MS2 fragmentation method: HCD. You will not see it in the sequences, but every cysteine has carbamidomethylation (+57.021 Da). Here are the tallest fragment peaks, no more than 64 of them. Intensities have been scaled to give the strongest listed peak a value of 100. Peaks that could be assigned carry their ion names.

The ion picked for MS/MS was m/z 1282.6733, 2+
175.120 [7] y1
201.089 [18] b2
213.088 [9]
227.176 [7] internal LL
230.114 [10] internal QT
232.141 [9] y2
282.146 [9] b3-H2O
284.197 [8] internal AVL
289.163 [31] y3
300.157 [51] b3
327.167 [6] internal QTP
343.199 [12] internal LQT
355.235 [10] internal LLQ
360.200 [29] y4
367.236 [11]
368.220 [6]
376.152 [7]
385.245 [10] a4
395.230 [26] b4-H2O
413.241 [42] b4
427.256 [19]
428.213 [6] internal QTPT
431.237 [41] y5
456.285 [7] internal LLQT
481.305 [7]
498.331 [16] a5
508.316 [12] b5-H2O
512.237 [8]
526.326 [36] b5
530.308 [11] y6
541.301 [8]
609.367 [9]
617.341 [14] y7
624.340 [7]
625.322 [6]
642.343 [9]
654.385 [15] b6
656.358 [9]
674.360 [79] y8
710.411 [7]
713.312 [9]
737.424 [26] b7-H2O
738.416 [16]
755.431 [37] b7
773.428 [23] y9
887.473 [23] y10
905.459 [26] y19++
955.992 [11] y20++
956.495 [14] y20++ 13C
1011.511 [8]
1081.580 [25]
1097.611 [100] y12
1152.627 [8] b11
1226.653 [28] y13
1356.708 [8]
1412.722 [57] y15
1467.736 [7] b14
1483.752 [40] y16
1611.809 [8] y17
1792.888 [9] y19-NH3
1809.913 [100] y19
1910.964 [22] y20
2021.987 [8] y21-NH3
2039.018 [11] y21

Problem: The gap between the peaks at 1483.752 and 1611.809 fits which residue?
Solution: gap=128.057; residue=glutamine (Q); residue mass=128.059

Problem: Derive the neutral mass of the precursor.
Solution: 2563.332 Da; that is (m/z − 1.00728) times 2.

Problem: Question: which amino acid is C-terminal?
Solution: Arginine, R.

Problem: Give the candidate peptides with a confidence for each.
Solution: EAVLLQTPTQAGEEPLNVGSVAAGGR
Posterior probability: 0.99
Other possibilities: none

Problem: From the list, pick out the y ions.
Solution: y1, y2, y3, y4, y5, y6, y7, y8, y9, y10, y12, y13, y15, y16, y17, y19, y20 and y21.

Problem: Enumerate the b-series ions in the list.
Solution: b2, b3, b4, b5, b6, b7, b11 and b14.

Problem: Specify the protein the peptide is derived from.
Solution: Histidine--tRNA ligase, mitochondrial (HARS2, P49590), residues 338 to 363.

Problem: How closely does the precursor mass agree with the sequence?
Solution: Compared with the calculated m/z (1282.6694), the error amounts to +3.1 ppm.